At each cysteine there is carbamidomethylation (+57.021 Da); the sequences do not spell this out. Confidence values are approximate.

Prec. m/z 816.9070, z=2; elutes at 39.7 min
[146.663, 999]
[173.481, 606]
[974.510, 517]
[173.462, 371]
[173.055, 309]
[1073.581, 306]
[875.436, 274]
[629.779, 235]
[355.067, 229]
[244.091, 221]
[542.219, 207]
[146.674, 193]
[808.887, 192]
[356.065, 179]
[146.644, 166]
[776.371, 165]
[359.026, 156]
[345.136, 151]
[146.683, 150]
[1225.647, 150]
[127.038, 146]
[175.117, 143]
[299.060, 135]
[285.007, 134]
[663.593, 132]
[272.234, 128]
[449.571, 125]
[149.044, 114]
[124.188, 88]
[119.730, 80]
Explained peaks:
* 776.371 = y6
* 875.436 = y7
* 974.510 = y8
* 1073.581 = y9
* 173.055 = b1
* 244.091 = b2
* 345.136 = b3
* 542.219 = b5-H2O
Putative IDs:
1) (+43.01)-EATNTVVVQEDEKK	90%
Molecular formula: C67H113N19O28; Calculated mass: 1631.8002 Da; Mass error: -0.5 ppm; Bond coverage: 7 of 13; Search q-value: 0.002; Observed mass: 1631.799 Da; Residues the ladder does not order: N4-T5, Q9-K14

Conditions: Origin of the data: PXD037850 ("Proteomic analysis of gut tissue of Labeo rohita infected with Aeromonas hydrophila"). Organism of origin: Labeo rohita. Sample conditions: material: intestine tissue; treatment: vehicle (PBS injection); time: 48 hours post infection. Proteins were proteolysed with trypsin. Fragmentation was carried out by HCD, with Orbitrap Fusion as the instrument.